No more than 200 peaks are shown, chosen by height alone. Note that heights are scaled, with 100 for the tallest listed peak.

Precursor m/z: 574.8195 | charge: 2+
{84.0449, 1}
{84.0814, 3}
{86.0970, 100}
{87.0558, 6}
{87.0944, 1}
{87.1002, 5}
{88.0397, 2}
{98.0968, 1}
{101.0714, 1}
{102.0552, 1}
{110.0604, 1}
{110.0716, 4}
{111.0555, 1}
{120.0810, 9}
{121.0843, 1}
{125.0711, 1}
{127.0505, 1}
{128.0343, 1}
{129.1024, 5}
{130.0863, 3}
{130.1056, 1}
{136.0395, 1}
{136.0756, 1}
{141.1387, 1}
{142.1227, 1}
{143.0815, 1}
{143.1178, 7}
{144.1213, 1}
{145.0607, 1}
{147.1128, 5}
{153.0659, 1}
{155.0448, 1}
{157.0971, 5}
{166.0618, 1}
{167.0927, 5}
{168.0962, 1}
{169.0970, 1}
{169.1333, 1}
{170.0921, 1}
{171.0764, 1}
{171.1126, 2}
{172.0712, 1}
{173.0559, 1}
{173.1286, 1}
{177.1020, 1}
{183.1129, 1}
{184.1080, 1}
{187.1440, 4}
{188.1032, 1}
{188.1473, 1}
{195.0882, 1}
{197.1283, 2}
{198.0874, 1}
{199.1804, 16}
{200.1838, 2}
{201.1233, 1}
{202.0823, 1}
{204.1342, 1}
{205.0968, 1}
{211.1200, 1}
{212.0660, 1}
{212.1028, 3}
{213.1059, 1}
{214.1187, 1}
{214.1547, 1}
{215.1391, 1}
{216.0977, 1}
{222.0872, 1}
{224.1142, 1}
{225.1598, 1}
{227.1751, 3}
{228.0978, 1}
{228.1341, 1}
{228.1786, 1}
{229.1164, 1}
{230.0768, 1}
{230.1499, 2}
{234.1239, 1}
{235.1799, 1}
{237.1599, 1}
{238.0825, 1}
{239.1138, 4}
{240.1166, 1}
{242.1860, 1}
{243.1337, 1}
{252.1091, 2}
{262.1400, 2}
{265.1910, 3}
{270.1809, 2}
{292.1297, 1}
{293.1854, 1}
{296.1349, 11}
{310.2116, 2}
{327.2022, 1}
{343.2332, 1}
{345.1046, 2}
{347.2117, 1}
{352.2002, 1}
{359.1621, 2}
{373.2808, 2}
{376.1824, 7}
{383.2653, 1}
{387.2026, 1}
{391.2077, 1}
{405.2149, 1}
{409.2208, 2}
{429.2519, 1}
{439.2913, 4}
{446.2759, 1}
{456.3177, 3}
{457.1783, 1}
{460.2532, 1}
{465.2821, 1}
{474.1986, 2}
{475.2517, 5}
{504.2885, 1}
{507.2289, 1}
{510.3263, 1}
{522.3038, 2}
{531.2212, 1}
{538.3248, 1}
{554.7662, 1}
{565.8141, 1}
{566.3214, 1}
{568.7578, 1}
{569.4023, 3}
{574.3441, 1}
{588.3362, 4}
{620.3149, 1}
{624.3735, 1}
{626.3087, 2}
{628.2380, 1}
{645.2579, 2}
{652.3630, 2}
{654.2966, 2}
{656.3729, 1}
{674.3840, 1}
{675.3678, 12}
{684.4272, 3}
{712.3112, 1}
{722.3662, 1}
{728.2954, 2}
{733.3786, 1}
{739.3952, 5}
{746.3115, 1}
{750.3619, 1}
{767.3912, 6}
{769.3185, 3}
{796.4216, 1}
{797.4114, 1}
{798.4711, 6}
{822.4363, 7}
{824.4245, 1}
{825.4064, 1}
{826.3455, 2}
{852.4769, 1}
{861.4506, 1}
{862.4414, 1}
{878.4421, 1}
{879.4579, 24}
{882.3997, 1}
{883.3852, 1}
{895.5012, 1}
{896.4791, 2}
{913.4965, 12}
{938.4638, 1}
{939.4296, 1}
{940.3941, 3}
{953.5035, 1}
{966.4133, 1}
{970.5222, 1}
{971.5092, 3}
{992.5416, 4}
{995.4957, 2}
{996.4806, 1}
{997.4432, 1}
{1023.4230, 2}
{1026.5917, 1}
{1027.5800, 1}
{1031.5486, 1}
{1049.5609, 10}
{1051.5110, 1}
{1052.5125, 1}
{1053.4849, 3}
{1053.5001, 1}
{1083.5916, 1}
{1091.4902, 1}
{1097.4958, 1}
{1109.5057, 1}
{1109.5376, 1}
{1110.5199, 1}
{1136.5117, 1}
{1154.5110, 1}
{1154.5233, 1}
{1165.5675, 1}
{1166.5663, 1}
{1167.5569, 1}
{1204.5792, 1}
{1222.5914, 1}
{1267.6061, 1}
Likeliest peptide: VGLGFSLVNDK
Chance of being right: 99%
Monoisotopic mass: 1147.6237 Da
Error: +0.6 ppm
Intensity explained: 51%
Backbone bonds with an ion: 10 of 10
Neutral mass: 1147.624 Da
Specificity: one end was not made by the enzyme
Residues the ladder does not order: none
Peak assignments: 84.0814 (immonium K-NH3), 86.0970 (immonium L/I), 87.0558 (immonium N), 87.1002 (immonium L/I 13C), 88.0397 (immonium D), 120.0810 (immonium F), 121.0843 (immonium F 13C), 129.1024 (a2), 130.0863 (y1-NH3), 130.1056 (a2 13C), 143.1178 (internal-GL-CO), 144.1213 (internal-GL-CO 13C), 147.1128 (y1), 157.0971 (b2), 171.1126 (internal-GL), 173.1286 (internal-SL-CO), 177.1020 (internal-GF-CO), 183.1129 (internal-SL-H2O), 201.1233 (internal-SL), 202.0823 (internal-ND-CO), 205.0968 (internal-GF), 214.1187 (internal-VN), 228.1341 (internal-GLG), 230.0768 (internal-ND), 242.1860 (a3), 262.1400 (y2), 270.1809 (b3), 292.1297 (internal-GFS), 327.2022 (b4), 376.1824 (y3), 405.2149 (internal-LGFS), 475.2517 (y4), 565.8141 (precursor-H2O^2), 588.3362 (y5), 656.3729 (b7-H2O), 674.3840 (b7), 675.3678 (y6), 822.4363 (y7), 861.4506 (y8-H2O), 879.4579 (y8), 992.5416 (y9), 1031.5486 (y10-H2O), 1049.5609 (y10)

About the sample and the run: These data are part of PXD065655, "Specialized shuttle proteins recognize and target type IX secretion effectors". The biological source of the sample is Flavobacterium johnsoniae. Conditions of this sample: strain: CJ1827 (streptomycin-resistant derivative of ATCC 17061); material: cell lysate; medium: Casitone Yeast Extract (CYE); extract: anti-GFP co-immunoprecipitation after DSSO cross-linking. Protease used: trypsin. Recorded on Q Exactive Plus. The peak lists were processed by MaxQuant, which moves fragments of known charge to their 1+ m/z.